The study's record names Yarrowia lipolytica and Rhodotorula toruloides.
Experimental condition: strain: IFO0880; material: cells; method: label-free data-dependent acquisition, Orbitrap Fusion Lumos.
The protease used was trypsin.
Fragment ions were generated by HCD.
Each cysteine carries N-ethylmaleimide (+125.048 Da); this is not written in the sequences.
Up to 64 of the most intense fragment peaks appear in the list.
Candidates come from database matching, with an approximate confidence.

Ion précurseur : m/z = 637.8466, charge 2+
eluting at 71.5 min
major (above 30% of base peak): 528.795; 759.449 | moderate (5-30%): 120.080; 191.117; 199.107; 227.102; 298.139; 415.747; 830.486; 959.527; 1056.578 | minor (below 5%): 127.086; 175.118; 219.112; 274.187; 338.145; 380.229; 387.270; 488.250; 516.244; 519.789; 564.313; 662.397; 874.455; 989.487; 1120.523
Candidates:
#1 FAPEAPFQLVR [99%]
PTMs: none; Calculated monoisotopic mass: 1273.6819 Da; Observed mass: 1273.679 Da; Stretches of unproven order: F7-Q8
Assignments: 120.08 F immonium | 175.12 y1 | 191.12 a2 | 199.11 int PE-CO | 219.11 b2 | 227.10 int PE | 274.19 y2 | 298.14 int APE | 380.23 y6 2+ | 387.27 y3 | 415.75 y7 2+ | 488.25 a5 | 516.24 b5 | 519.79 y9-H2O 2+ | 528.80 y9 2+ | 564.31 y10 2+ | 662.40 y5 | 759.45 y6 | 830.49 y7 | 959.53 y8 | 1056.58 y9